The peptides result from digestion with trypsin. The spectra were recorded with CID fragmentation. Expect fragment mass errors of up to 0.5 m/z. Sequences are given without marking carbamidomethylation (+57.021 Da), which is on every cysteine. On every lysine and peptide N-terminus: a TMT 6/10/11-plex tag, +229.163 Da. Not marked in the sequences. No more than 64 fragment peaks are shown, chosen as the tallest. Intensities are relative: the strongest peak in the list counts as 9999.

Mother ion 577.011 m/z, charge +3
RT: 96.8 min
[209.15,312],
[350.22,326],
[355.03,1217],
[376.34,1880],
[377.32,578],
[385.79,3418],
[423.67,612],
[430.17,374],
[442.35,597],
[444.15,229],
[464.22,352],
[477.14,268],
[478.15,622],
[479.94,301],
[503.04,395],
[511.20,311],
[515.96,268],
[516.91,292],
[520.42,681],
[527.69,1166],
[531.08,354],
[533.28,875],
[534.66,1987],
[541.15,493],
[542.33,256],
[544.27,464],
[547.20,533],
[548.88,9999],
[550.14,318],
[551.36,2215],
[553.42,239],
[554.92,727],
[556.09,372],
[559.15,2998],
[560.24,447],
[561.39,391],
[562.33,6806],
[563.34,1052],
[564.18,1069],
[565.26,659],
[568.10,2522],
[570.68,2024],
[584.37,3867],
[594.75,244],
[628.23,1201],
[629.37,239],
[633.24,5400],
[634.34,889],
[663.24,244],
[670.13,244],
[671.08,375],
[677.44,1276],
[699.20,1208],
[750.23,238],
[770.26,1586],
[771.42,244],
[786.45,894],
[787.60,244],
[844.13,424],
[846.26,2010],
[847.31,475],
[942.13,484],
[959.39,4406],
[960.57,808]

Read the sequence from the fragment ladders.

The precursor ion at m/z 577.011 carries charge 3+, so its neutral mass is 1728.011 Da.

The y-ion series, read from the C-terminus, with a start of 19.018 (water plus a proton):
y1 376.34: +357.32 = K(+229.16)
y2 562.33: +185.99 = W
y3 633.24: +70.91 = A
y4 770.26: +137.02 = H
From the last y ion to the whole peptide (MH+): 958.76 = an unresolved gap

b-ion series, N-terminus onward, starting at 1.007 (a proton):
b? 628.23: +627.22 = an unresolved gap
b? 699.20: +70.97 = A
b? 846.26: +147.06 = F
b? 959.39: +113.13 = L/I

The steps fix [627.22 Da]AFLHAWK, where a mass stands for residues that they leave open. Each L may be isoleucine.

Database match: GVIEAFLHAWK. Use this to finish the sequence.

(tmt)-GVIE accounts for the 627.22 gap (calc. 627.379).
Peptide mass: 1728.013 Da (calculated).

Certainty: 0.99
Matched peaks:
548.88 b8(2+)
562.33 y2
633.24 y3
959.39 b7
584.37 b9(2+)
385.79 y4(2+) or b2
551.36 y7(2+)
846.26 b6
376.34 y1
770.26 y4
677.44 b10(2+)
699.20 b5
628.23 b4
563.34 y2 isotope
634.34 y3 isotope
960.57 b7 isotope
423.67 b6(2+)
377.32 y1 isotope
847.31 b6 isotope
350.22 b5(2+)
771.42 y4 isotope
629.37 b4 isotope